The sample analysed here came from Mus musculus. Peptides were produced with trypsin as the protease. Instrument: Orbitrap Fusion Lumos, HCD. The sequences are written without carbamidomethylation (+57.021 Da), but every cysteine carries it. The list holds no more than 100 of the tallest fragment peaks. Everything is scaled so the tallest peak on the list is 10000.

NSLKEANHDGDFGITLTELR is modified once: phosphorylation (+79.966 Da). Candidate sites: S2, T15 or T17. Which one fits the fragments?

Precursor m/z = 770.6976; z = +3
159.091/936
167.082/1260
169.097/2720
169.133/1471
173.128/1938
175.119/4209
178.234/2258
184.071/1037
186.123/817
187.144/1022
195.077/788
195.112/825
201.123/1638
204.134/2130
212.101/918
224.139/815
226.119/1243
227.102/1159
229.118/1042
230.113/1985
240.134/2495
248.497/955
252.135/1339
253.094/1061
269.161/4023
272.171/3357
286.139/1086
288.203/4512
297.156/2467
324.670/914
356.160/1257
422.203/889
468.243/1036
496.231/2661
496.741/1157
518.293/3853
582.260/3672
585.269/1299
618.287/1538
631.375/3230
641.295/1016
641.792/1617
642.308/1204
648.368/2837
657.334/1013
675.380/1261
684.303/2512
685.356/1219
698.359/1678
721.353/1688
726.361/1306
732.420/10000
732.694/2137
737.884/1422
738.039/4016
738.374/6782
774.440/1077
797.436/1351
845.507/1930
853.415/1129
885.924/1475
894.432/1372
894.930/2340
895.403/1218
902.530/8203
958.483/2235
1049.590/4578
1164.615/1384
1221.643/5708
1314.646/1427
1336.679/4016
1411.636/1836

Site = S2; peptide = NS(ph)LKEANHDGDFGITLTELR. Compatible with y(6) at 732.420, y(8) at 902.530 and y(11) at 1221.643: S2. Not compatible: T15. A modification at S2 accounts for y(6) at 732.420, y(8) at 902.530 and y(11) at 1221.643, whereas one at T17 does not.

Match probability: 0.99
What each peak is: 175.119 y(1), 288.203 y(2), 518.293 y(4), 631.375 y(5), 732.420 y(6), 845.507 y(7), 902.530 y(8), 1049.590 y(9), 1164.615 y(10), 1221.643 y(11), 1336.679 y(12), 894.432 y(16)++, 958.483 y(17)++, 885.924 y(16)-NH3++, 184.071 b(2)-H3PO4, 297.156 b(3)-H3PO4, 496.231 b(9)-H3PO4++, 582.260 b(11)-H3PO4++, 684.303 b(13)-H3PO4++, 738.039 prec-H3PO4+++, 253.094 HD internal, 738.374 prec-H3PO4+++ iso1, 894.930 y(16)++ iso1